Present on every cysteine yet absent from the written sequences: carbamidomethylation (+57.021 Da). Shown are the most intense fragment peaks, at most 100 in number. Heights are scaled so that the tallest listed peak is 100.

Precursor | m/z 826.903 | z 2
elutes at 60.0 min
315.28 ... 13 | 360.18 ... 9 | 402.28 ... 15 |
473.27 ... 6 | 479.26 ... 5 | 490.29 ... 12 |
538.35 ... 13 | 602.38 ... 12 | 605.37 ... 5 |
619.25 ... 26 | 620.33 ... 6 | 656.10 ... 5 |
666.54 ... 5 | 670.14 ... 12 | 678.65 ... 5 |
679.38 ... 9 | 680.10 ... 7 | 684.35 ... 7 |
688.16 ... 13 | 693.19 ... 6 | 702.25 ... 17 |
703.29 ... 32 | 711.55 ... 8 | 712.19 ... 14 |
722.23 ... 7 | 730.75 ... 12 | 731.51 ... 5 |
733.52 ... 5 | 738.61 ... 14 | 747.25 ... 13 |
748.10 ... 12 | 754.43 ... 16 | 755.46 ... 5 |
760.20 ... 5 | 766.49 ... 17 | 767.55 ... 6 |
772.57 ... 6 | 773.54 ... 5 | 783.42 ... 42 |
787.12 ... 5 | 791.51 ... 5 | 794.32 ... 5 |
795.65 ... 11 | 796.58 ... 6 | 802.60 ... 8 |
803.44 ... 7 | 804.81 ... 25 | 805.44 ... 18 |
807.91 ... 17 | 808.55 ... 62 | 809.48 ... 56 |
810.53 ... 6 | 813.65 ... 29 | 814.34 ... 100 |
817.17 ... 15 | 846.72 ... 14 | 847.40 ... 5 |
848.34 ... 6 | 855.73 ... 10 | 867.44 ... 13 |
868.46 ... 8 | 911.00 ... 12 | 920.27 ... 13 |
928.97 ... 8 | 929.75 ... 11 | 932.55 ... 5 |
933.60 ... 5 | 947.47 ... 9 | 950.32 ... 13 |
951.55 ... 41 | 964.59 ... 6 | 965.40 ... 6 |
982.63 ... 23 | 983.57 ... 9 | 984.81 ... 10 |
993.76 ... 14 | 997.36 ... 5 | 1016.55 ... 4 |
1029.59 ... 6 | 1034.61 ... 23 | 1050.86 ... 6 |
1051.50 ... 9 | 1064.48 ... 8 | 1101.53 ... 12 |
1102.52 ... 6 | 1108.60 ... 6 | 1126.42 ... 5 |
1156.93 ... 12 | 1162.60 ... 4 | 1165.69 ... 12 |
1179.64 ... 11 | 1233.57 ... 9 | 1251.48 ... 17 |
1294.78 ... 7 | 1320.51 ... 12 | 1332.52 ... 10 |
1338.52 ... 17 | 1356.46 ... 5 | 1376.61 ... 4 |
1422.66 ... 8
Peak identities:
ion	m/z
y5	479.26
y9	951.55
y10	1064.48
y11	1179.64
y12	1294.78
y13	1422.66
y13^2	712.19
b6	702.25
b12	1332.52
y11-17	1162.60
b6-18	684.35
Candidates, best first:
1. TEQDDILETEASPAK(+6)	medium

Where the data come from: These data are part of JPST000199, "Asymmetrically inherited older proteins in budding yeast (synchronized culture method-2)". The sample material stems from Saccharomyces cerevisiae. Enzyme: trypsin. Tandem mass spectra were obtained on LTQ Orbitrap. Fragment m/z values are accurate only to about 0.5.